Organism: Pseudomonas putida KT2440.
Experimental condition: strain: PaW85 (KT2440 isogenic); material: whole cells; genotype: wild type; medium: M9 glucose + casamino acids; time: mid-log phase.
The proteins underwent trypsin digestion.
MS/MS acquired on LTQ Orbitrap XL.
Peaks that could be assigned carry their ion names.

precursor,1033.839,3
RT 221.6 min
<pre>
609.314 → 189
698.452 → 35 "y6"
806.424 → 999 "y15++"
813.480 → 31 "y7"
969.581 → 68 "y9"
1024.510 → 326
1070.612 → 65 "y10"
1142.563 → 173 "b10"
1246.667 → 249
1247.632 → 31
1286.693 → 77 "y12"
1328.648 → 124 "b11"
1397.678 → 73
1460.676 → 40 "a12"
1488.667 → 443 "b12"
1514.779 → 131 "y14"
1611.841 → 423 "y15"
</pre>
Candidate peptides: {"FSRPLTGGYYWC(cam)PPMSETGVDLSPLLR": 0.90}
Modifications: carbamidomethylation on C12
Formula: C141H211N35O40S2
Explained intensity: 75%
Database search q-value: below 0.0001
From protein: Dyp-type peroxidase family protein (PP_3248, Q88HV5)
Protein positions: 260-286
Precursor neutral mass: 3098.495 Da